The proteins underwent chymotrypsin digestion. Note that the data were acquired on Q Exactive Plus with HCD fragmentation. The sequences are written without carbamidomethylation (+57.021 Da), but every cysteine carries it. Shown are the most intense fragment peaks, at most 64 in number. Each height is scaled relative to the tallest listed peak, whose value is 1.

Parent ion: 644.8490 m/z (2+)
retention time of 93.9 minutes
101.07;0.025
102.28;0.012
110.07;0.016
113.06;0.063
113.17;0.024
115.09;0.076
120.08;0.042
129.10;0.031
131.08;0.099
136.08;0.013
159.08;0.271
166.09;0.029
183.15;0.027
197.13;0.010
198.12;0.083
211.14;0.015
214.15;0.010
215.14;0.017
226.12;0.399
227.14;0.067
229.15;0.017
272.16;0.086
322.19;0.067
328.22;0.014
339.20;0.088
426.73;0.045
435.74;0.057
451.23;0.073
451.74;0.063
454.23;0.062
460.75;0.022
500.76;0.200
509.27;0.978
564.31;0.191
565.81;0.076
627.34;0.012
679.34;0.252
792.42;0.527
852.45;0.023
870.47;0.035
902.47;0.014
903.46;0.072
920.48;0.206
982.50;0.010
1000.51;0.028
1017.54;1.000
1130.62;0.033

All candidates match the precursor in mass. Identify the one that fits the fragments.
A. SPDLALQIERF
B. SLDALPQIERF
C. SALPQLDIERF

The answer is C.

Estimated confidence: very strong, 99%
Interpreted peaks: y1 = 166.09, y2 = 322.19, y3 = 451.23, y4 = 564.31, y5 = 679.34, y6 = 792.42, y7 = 920.48, y7^2+ = 460.75, y8 = 1017.54, y8^2+ = 509.27, y9 = 1130.62, y9^2+ = 565.81, b2 = 159.08, b3 = 272.16, y7-H2O = 902.47, y7-NH3 = 903.46, y7-H2O^2+ = 451.74, y8-NH3 = 1000.51, y8-NH3^2+ = 500.76, a2 = 131.08, int. LP-CO = 183.15, int. PQ-CO = 198.12, int. LP = 211.14, int. PQ = 226.12, int. LPQ = 339.20, int. PQLD = 454.23, immonium Q = 101.07, immonium F = 120.08